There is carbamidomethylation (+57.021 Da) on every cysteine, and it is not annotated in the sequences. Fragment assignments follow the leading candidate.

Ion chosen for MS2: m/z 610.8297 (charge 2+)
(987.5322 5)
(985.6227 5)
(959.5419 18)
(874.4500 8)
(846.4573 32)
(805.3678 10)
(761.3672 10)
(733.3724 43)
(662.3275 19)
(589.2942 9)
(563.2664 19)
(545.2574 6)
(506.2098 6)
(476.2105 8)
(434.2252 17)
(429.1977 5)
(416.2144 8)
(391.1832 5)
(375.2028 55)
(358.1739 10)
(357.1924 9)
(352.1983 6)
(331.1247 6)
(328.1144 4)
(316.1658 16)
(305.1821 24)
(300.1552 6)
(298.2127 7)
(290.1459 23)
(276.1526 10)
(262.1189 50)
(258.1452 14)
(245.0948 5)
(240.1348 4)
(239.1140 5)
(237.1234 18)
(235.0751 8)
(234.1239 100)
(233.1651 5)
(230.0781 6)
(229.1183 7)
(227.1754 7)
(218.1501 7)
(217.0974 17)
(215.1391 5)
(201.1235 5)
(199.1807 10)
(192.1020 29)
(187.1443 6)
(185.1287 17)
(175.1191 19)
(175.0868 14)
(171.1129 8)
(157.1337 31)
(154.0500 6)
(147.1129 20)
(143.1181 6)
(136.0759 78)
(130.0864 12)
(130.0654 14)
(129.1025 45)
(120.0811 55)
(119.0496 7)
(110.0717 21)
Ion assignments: 120.0811 (immonium F), 129.1025 (y1-H2O), 130.0864 (y1-NH3), 143.1181 (int AV-CO), 147.1129 (y1), 157.1337 (int IA-CO), 171.1129 (int AV), 185.1287 (int IA), 199.1807 (int LI-CO), 201.1235 (y2-NH3), 218.1501 (y2), 227.1754 (int LI), 229.1183 (int VE), 234.1239 (a2), 245.0948 (b2-NH3), 262.1189 (b2), 298.2127 (int LIA), 300.1552 (int AVE), 305.1821 (y3), 357.1924 (b3-H2O), 358.1739 (b3-NH3), 375.2028 (b3), 416.2144 (y4-H2O), 429.1977 (int AVEE), 434.2252 (y4), 545.2574 (y5-H2O), 563.2664 (y5), 733.3724 (y7), 846.4573 (y8), 959.5419 (y9)
Proposed sequence: NFLIAVEESAK (0.99)
Molecular formula: C55H89N13O18
Theoretical neutral mass: 1219.6449 Da
Error: -0.0 ppm
Backbone bonds with an ion: 8 of 10
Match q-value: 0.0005
Order not fixed by the main ion series: N1-F2, A5-V6

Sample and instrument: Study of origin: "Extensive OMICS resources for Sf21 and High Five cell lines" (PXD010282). Species listed for the study: Spodoptera frugiperda and Trichoplusia ni. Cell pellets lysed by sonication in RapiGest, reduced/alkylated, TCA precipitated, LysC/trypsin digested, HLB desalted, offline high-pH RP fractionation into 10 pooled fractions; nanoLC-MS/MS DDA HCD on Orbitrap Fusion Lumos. Experimental condition: strain: Sf21; material: cells; extract: tryptic peptides, high pH reversed-phase prefractionated; method: MaxQuant Andromeda peak list, HCD FTMS. enzyme=trypsin. Multiply charged fragments may be listed at their singly charged m/z, since the data were charge-deconvoluted.